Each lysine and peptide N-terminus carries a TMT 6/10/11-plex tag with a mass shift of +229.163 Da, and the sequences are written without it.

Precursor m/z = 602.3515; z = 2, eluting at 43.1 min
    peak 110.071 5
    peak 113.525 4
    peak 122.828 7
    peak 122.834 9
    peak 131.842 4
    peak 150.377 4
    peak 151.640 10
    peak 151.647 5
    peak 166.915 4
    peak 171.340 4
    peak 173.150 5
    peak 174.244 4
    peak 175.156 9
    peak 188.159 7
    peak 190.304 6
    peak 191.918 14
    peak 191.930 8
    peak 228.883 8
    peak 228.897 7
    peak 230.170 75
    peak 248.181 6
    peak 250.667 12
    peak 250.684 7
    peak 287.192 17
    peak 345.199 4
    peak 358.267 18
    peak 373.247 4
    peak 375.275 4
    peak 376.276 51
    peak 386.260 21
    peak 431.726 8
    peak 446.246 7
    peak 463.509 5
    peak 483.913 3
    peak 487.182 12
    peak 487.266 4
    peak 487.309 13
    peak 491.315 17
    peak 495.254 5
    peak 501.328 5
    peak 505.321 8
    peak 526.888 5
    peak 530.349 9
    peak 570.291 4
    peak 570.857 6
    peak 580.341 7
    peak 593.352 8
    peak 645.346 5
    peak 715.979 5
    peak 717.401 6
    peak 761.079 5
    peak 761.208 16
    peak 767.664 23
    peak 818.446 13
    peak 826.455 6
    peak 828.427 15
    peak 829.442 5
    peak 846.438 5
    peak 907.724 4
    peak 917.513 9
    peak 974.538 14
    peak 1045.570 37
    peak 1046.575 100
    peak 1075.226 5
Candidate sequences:
  GVTDPEK (secure, 98%)
Modifications: only the fixed ones | Calculated mass: 1202.6912 Da | Precursor error: -2.3 ppm | Bonds covered: 5 of 6 | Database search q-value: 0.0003 | Source protein: GMP synthase [glutamine-hydrolyzing] (guaA, O85192) | Observed mass: 1202.688 Da
What each peak is: cleaved tag = 230.17, b1 = 287.19, a2 = 358.27, y1 = 376.28, b2 = 386.26, b3 = 487.31, y2 = 505.32, prec-H2O 2+ = 593.35, y4 = 717.40, y5 = 818.45, b6 = 828.43, y6 = 917.51

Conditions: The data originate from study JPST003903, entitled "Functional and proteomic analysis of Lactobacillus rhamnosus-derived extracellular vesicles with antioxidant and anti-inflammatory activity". Sample species: Lacticaseibacillus rhamnosus. The sample: strain: BS-Pro-8 (KCTC 15876BP); material: bacterial vesicles (extracellular vesicles and cell-derived vesicles, pooled); method: TMT 6-plex, nano-LC C18, Orbitrap Exploris 480; tmt channels: extracellular vesicles and cell-derived vesicles. Protease used: trypsin. The technique used to fragment the peptides was HCD.